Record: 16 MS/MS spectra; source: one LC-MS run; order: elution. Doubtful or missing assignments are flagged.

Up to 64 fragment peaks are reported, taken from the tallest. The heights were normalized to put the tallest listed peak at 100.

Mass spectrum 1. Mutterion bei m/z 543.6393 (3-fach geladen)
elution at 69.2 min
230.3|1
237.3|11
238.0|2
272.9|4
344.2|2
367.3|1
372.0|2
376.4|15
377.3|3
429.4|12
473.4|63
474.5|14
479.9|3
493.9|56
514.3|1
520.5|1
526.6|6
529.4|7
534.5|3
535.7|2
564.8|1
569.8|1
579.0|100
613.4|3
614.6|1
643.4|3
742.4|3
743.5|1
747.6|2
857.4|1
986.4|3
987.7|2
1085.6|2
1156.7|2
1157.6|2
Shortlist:
#1 [TMT6plex]-HFVEDEVAPK[TMT6plex] 0.99
Precursor mass error: -0.9 ppm
Backbone bonds with an ion: 9 of 9
Protein match: Uncharacterized protein (PAPYR_652, A0ABQ8UVQ0)
Order not fixed by the main ion series: none
Fragment matches: y2^2 (237.3), y3^2 (272.9), b1 (367.3), y1 (376.4), y1 isotope (377.3), b5^2 (429.4), y2 (473.4), y2 isotope (474.5), b6^2 (493.9), b2 (514.3), b7-18^2 (534.5), b8^2 (579.0), b3 (613.4), b3 isotope (614.6), y4 (643.4), b4 (742.4), b4 isotope (743.5), b6 (986.4), b7 (1085.6), b8 (1156.7), b8 isotope (1157.6)

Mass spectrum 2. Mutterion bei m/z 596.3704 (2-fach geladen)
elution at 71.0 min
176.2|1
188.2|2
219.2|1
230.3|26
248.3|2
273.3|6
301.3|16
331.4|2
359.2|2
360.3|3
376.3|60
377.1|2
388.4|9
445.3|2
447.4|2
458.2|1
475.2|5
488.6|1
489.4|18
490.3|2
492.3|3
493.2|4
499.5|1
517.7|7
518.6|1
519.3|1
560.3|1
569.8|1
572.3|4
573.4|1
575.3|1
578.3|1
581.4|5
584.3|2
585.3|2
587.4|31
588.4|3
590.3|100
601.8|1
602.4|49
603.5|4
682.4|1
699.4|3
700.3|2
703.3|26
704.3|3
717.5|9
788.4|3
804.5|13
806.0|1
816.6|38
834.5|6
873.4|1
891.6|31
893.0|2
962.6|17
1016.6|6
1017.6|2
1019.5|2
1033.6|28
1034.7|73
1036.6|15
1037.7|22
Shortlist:
#1 [TMT6plex]-ASSDLIK[TMT6plex] 0.99
Precursor mass error: -1.2 ppm
Backbone bonds with an ion: 6 of 6
Protein match: Nucleolar and coiled-body phosphoprotein 1 (PAPYR_858, A0ABQ8USZ7)
Order not fixed by the main ion series: none
Fragment matches: a1 (273.3), b1 (301.3), a2 (360.3), y1 (376.3), y1 isotope (377.1), b2 (388.4), a3 (447.4), b3 (475.2), y2 (489.4), y2 isotope (490.3), b4-18 (572.3), b4-18 isotope (573.4), prec-18^2 (587.4), b4 (590.3), y3 (602.4), y3 isotope (603.5), b5 (703.3), b5 isotope (704.3), y4 (717.5), a6 (788.4), y5 (804.5), b6 (816.6), y6 (891.6)

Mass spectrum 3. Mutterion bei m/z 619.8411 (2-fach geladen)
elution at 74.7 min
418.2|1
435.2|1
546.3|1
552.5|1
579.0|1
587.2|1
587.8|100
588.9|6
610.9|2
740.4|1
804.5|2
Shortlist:
#1 [TMT6plex]-SLM[Oxidation]NIPYR 0.60
Fragment matches: y3 (435.2), prec-18^2 (610.9), b5 (804.5)

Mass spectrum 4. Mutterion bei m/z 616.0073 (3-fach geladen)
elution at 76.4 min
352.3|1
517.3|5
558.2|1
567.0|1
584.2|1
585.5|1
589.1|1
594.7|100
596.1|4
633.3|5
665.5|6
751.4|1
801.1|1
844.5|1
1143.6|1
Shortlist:
#1 [TMT6plex]-M[Oxidation]IGRPVSEVDATLGR 0.90
Precursor mass error: +1.1 ppm
Backbone bonds with an ion: 2 of 14
Protein match: 3-ketodihydrosphingosine reductase (PAPYR_7502, A0ABQ8UCV7)
Order not fixed by the main ion series: M1-R4, P5-D10, A11-R15
Fragment matches: y5 (517.3), b10^2 (665.5), y11 (1143.6)

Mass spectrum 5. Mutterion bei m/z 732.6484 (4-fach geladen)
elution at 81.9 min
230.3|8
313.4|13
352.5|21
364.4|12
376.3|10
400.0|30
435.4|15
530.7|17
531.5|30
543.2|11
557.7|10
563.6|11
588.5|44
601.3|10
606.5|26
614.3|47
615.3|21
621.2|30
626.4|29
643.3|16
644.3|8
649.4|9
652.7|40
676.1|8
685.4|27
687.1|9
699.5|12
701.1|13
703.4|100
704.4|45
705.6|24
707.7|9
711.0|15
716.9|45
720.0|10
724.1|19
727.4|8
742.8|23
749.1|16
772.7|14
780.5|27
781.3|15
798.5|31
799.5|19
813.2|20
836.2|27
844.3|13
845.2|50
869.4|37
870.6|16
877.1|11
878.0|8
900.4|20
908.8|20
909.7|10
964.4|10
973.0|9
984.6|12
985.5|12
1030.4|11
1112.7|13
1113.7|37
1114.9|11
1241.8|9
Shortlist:
#1 [TMT6plex]-EALALAADQQQQQQDK[TMT6plex]PDDK[TMT6plex] 0.99
Precursor mass error: +1.4 ppm
Backbone bonds with an ion: 12 of 19
Protein match: Uncharacterized protein (PAPYR_2242, A0ABQ8UPX3)
Order not fixed by the main ion series: E1-L3, A7-D8, D15-K16, P17-D19
Fragment matches: y1 (376.3), b3 (543.2), y10^3 (563.6), y6^2 (588.5), b4 (614.3), b4 isotope (615.3), b10^2 (621.2), b11-18^2 (676.1), a5 (699.5), y4 (703.4), y4 isotope (704.4), y14^3 (711.0), b5 (727.4), b12^2 (749.1), b6-18 or y9^2 (780.5), b6 (798.5), b6 isotope (799.5), b13^2 (813.2), b14^2 (877.1), y11^2 (908.8), y12^2 (973.0), b8 (984.6)

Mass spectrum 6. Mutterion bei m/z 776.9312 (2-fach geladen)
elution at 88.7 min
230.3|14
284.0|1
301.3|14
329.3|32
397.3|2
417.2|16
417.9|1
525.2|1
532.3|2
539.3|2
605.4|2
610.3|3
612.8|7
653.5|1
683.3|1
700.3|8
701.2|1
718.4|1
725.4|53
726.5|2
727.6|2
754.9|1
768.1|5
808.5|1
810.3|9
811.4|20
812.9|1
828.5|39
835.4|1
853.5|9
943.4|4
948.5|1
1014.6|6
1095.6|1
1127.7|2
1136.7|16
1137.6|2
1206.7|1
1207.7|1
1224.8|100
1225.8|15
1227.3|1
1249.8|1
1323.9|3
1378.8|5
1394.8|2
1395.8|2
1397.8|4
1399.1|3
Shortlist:
#1 [TMT6plex]-VPLADQPADIER 0.99
Precursor mass error: +1.2 ppm
Backbone bonds with an ion: 8 of 11
Protein match: Dynamin-related protein (PAPYR_10702, A0ABQ8U805)
Order not fixed by the main ion series: P2-L3, P7-A8, I10-E11
Fragment matches: a1 (301.3), b1 (329.3), y3 (417.2), y4 (532.3), b3 (539.3), b4 (610.3), y11^2 (612.8), y6 (700.3), y6 isotope (701.2), b5 (725.4), b5 isotope (726.5), prec-18^2 (768.1), y7-18 (810.3), y7-17 (811.4), y7 (828.5), b6 (853.5), y8 (943.4), y9 (1014.6), b9 (1136.7), b9 isotope (1137.6), y11 (1224.8), y11 isotope (1225.8), b11 (1378.8)

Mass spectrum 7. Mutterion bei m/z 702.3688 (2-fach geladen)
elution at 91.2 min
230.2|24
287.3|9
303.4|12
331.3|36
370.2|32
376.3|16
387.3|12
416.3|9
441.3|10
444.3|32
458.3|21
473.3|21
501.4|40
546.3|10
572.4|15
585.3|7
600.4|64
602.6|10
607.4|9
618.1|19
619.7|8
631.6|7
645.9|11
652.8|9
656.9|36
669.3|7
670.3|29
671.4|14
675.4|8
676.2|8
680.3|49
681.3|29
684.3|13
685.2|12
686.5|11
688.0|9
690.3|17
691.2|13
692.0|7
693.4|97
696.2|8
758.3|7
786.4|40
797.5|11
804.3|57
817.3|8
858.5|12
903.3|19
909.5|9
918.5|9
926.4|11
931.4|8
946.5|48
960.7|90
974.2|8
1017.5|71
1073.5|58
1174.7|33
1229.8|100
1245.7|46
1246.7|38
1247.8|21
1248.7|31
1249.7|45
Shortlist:
#1 [TMT6plex]-TIGVWC[Carbamidomethyl]APDR 0.99
Precursor mass error: +0.0 ppm
Backbone bonds with an ion: 7 of 9
Protein match: Uncharacterized protein (PAPYR_2610, A0ABQ8UTS9)
Order not fixed by the main ion series: P8-R10
Fragment matches: a1 (303.4), b1 (331.3), y3-17 (370.2), y3 (387.3), a2 (416.3), b2 (444.3), y4 (458.3), a3 (473.3), b3 (501.4), a4 (572.4), b4 (600.4), prec-18^2 (693.4), b5 (786.4), y6 (804.3), y7 (903.3), a6 (918.5), b6 (946.5), b7 (1017.5), y9 (1073.5)

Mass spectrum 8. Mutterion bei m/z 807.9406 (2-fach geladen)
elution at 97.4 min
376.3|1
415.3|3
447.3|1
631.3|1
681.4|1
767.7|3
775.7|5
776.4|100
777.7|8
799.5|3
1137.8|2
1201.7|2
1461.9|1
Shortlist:
#1 [TMT6plex]-ANPFM[Oxidation]GASFAK[TMT6plex] 0.90
Precursor mass error: +1.5 ppm
Backbone bonds with an ion: 4 of 10
Protein match: 40S ribosomal protein S23 (PAPYR_5331, A0ABQ8UK59)
Order not fixed by the main ion series: A1-N2, P3-A7, S8-F9
Fragment matches: y1 (376.3), b2 (415.3), y2 (447.3), a4 (631.3), y4 (681.4)

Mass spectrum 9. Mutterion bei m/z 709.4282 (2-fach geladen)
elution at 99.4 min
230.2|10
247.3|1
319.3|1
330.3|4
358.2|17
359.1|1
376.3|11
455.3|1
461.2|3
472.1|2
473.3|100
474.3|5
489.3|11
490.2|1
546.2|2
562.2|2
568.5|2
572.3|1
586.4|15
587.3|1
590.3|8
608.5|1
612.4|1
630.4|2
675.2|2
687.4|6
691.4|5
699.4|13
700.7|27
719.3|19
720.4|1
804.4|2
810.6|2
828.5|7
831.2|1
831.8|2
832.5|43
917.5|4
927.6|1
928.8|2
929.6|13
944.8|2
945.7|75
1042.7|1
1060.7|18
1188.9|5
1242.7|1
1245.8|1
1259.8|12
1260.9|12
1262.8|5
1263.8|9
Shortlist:
#1 [TMT6plex]-QMTELLPK[TMT6plex] 0.99
Precursor mass error: +0.2 ppm
Backbone bonds with an ion: 7 of 7
Protein match: Ion-transporting P-type ATPase (PAPYR_761, A0ABQ8UUE7)
Order not fixed by the main ion series: none
Fragment matches: a1 (330.3), b1 (358.2), b1 isotope (359.1), y1 (376.3), a2 (461.2), b2-17 (472.1), y2 (473.3), y2 isotope (474.3), b2 (489.3), b2 isotope (490.2), y3 (586.4), y3 isotope (587.3), b3 (590.3), a4 (691.4), y4 (699.4), prec-18^2 (700.7), b4 (719.3), b4 isotope (720.4), a5 (804.4), y5 (828.5), b5 (832.5), a6 (917.5), y6 (929.6), b6 (945.7), y7 (1060.7)

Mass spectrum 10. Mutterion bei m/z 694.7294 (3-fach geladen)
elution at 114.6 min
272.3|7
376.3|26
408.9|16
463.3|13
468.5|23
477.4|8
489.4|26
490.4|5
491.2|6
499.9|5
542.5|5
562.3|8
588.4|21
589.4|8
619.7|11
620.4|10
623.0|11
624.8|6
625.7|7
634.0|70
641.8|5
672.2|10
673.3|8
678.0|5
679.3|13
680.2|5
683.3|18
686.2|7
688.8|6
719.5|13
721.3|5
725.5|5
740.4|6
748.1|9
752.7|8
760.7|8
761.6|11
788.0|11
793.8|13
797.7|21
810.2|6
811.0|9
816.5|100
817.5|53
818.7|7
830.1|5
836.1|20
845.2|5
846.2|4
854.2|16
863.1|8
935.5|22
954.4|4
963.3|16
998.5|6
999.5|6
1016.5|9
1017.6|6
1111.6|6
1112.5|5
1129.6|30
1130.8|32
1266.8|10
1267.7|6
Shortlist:
#1 [TMT6plex]-QWQWGTIHPMVIK[TMT6plex] 0.99
Precursor mass error: +0.6 ppm
Backbone bonds with an ion: 9 of 12
Protein match: Ubiquitinyl hydrolase 1 (PAPYR_10523, A0ABQ8U5S1)
Order not fixed by the main ion series: W2-Q3, W4-T6
Fragment matches: y1 (376.3), y5^2 or y9^3 (408.9), y6^2 (477.4), y2 (489.4), y2 isotope (490.4), b6-18^2 (499.9), y3 (588.4), y3 isotope (589.4), b8-18^2 (624.8), b8^2 (634.0), b3 (672.2), prec-18^3 (688.8), y4 (719.5), b10^2 (748.1), b11^2 (797.7), y5 (816.5), y5 isotope (817.5), b12^2 or y12-18^2 (854.2), y12^2 (863.1), b6-18 (998.5), b6-17 (999.5), b6 (1016.5), b6 isotope (1017.6), b7-18 (1111.6), b7 (1129.6), b8 (1266.8), b8 isotope (1267.7)

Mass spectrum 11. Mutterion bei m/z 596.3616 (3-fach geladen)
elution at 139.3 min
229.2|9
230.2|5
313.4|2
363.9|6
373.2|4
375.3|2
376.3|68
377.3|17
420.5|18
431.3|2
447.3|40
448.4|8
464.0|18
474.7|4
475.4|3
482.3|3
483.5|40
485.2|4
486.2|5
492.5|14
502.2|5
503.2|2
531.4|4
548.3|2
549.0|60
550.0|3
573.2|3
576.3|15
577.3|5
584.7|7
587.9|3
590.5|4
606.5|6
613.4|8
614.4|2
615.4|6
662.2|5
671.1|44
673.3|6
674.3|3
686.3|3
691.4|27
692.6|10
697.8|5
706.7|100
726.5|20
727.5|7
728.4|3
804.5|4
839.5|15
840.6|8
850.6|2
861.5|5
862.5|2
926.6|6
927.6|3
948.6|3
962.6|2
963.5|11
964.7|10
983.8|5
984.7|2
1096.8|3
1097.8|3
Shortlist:
#1 [TMT6plex]-AAIGAILSGLDEAK[TMT6plex] 0.99
Precursor mass error: +1.3 ppm
Backbone bonds with an ion: 9 of 13
Protein match: Inositol 1 (PAPYR_211, A0ABQ8UZI5)
Order not fixed by the main ion series: A1-A5
Fragment matches: y1 (376.3), y1 isotope (377.3), b7^2 (420.5), y6^2 (431.3), y2 (447.3), y2 isotope (448.4), b8^2 (464.0), y7^2 (474.7), b9-18^2 (483.5), b9^2 (492.5), y8^2 (531.4), b10^2 (549.0), y3 (576.3), y3 isotope (577.3), y9^2 (587.9), b5 (613.4), b5 isotope (614.4), b12^2 (671.1), y4 (691.4), b13^2 (706.7), b6 (726.5), b6 isotope (727.5), y5 (804.5), b7 (839.5), b7 isotope (840.6), y6 (861.5), y6 isotope (862.5), b8 (926.6), b8 isotope (927.6), y7 (948.6), b10 (1096.8)

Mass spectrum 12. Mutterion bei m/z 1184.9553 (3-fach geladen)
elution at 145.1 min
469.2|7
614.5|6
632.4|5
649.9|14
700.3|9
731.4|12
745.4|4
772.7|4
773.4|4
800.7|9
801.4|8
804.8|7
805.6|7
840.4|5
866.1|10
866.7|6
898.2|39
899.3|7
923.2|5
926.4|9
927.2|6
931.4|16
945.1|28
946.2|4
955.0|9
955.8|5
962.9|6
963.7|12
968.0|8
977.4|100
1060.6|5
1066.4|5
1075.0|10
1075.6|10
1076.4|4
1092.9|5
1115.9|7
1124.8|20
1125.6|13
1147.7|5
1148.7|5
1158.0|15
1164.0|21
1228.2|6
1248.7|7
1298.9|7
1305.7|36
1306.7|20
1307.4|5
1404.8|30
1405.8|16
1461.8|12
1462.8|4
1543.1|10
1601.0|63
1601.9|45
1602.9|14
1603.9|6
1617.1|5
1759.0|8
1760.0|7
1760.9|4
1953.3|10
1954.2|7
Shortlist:
#1 [TMT6plex]-LK[TMT6plex]PFPSVAYM[Oxidation]ADGTPVVGTSEGELYFFR 0.99
Precursor mass error: +0.7 ppm
Backbone bonds with an ion: 15 of 27
Protein match: 77 kDa echinoderm microtubule-associated protein (PAPYR_3191, A0ABQ8UN01)
Order not fixed by the main ion series: L1-V7, M10-D12, P15-V16, G22-E23, F26-R28
Fragment matches: y4 (632.4), b8^2 (649.9), b9^2 (731.4), y5 (745.4), y14^2 (801.4), b12^2 (898.2), b13^2 (926.4), y7 (931.4), b14^2 (977.4), y8 (1060.6), b16-18^2 (1066.4), b16^2 (1075.0), b17-18^2 (1115.9), b17^2 (1124.8), y9 (1147.7), y21^2 (1164.0), b7 (1228.2), y10 (1248.7), b8 (1298.9), y11 (1305.7), y11 isotope (1306.7), y12 (1404.8), y12 isotope (1405.8), b25^2 (1543.1), y14 (1601.0), y14 isotope (1601.9), y16 (1759.0), y16 isotope (1760.0), b14 (1953.3), b14 isotope (1954.2)

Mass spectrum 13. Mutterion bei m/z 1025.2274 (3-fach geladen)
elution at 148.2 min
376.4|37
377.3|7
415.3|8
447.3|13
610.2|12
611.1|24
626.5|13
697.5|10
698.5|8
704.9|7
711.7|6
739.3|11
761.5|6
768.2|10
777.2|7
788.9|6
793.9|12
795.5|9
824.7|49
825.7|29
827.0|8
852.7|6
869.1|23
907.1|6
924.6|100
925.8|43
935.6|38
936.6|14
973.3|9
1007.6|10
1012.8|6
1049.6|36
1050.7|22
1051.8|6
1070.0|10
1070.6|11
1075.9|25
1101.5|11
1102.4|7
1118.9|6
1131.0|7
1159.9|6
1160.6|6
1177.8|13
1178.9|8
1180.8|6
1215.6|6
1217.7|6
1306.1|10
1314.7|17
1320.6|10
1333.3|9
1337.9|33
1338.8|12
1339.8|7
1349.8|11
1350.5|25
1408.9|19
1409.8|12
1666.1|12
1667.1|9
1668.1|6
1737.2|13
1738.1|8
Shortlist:
#1 [TMT6plex]-LVALAQVPSDDLTLAC[Carbamidomethyl]QNPVEYAK[TMT6plex] 0.99
Precursor mass error: +1.1 ppm
Backbone bonds with an ion: 14 of 23
Protein match: Uncharacterized protein (PAPYR_6547, A0ABQ8UF06)
Order not fixed by the main ion series: L1-L4, Q6-V7, P8-T13
Fragment matches: y1 (376.4), y1 isotope (377.3), y2 (447.3), y3 (610.2), b4 (626.5), b5 (697.5), y10^2 (704.9), y4 (739.3), y11^2 (761.5), b13-18^2 (768.2), b13^2 (777.2), b14-18^2 (824.7), b7 (924.6), y6 (935.6), y6 isotope (936.6), y7 (1049.6), y7 isotope (1050.7), b18^2 (1070.0), y17^2 (1075.9), b19^2 (1118.9), y8-17 (1160.6), y8 (1177.8), y8 isotope (1178.9), y9 (1337.9), b23^2 (1349.8), y10 (1408.9), y10 isotope (1409.8), b14 (1666.1), b14 isotope (1667.1), b15 (1737.2), b15 isotope (1738.1)

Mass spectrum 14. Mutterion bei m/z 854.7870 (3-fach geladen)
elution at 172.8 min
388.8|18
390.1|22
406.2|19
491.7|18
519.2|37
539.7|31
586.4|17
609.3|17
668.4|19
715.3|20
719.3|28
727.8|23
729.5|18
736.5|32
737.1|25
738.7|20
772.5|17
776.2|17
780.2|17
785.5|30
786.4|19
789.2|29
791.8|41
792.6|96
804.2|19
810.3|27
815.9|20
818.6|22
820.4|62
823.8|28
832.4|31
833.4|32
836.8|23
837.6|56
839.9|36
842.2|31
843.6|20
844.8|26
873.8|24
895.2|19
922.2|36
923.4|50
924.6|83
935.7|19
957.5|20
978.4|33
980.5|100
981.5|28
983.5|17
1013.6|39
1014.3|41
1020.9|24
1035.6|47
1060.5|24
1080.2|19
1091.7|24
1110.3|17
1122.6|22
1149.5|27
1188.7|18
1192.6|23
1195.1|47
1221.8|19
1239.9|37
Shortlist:
#1 [TMT6plex]-VYGFGGLGPPPAEIMQSILC[Carbamidomethyl]AR 0.90
Precursor mass error: +2.1 ppm
Backbone bonds with an ion: 8 of 21
Protein match: Solute carrier family 35 member E3 (PAPYR_10838, A0ABQ8U7Y5)
Order not fixed by the main ion series: V1-G6, P9-E13, M15-Q16, S17-I18, C20-R22
Fragment matches: y3 (406.2), y4 (519.2), y6 (719.3), b13^2 (736.5), y14^2 (791.8), b14^2 (792.6), b6 (810.3), y15^2 (820.4), b16^2 (922.2), b7 (923.4), y8 (978.4), b8 (980.5), b8 isotope (981.5), b18-18^2 (1013.6)

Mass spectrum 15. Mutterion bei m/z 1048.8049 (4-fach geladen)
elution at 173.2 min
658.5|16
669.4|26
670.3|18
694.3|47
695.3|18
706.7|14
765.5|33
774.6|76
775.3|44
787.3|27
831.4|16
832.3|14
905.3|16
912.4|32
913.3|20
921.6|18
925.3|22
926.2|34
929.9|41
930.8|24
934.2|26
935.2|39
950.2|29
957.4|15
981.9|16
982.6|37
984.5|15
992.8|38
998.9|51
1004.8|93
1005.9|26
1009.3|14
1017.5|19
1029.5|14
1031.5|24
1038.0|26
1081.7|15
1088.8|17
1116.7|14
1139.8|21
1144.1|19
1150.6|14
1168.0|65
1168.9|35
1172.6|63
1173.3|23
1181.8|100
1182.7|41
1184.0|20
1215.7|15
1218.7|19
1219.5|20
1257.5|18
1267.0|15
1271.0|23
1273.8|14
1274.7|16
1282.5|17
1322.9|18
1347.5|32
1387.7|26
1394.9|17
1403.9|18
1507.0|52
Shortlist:
#1 [TMT6plex]-ESPDEFPDQILEQTGWQLSTNPLRPTAFPALVLPR 0.90
Precursor mass error: +1.5 ppm
Backbone bonds with an ion: 15 of 34
Protein match: G-protein coupled receptors family 2 profile 2 domain-containing protein (PAPYR_12531, A0ABQ8U1Q1)
Order not fixed by the main ion series: E1-E5, D8-Q9, L11-E12, Q13-T14, G15-Q17, T20-N21, P22-L23, P25-A27, P29-R35
Fragment matches: y12^2 (669.4), y7 (765.5), y14^2 (774.6), b5 (787.3), y8 (912.4), y8 isotope (913.3), b6 (934.2), y18^2 (981.9), b7 (1031.5), y21^2 (1168.0), b18^2 (1172.6), y11 (1181.8), y11 isotope (1182.7), b19^2 (1215.7), b9 (1274.7), y23^2 (1282.5), b10 (1387.7)

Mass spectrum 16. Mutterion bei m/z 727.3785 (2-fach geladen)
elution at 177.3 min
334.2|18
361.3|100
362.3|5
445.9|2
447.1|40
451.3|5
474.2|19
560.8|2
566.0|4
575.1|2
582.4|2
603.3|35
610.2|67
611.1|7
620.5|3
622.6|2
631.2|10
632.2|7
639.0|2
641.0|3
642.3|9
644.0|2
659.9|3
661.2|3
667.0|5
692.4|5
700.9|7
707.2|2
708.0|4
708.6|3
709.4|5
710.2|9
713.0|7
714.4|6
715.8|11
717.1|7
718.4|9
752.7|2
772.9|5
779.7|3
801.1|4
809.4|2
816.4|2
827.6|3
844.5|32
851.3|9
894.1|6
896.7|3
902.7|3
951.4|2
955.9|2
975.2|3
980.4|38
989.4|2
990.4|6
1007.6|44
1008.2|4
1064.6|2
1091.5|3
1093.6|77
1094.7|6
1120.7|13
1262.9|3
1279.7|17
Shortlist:
#1 [Acetyl]-GAYLYLQELWR 0.99
Precursor mass error: +1.6 ppm
Backbone bonds with an ion: 8 of 10
Protein match: Ribosomal protein L15 (PAPYR_7334, A0ABQ8UDB3)
Order not fixed by the main ion series: G1-A2, L6-Q7
Fragment matches: b3 (334.2), y2 (361.3), y2 isotope (362.3), b4 (447.1), y3 (474.2), y8^2 (560.8), y4 (603.3), b5 (610.2), b5 isotope (611.1), y9^2 (642.3), y5-17 (714.4), prec-18^2 (718.4), y6 (844.5), b7 (851.3), b8 (980.4), y7-17 (990.4), y7 (1007.6), b9 (1093.6), b9 isotope (1094.7), y8 (1120.7), b10 (1279.7)

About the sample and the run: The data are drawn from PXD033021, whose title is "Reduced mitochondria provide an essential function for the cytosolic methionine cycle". The sample is from Paratrimastix pyriformis. The sample: material: cells; tmt channels: differential centrifugation subcellular fractions (LOPIT). Protease for the digest: trypsin. Run on Orbitrap Fusion, fragmented with CID. The fragment scans are low resolution (about ±0.5 m/z).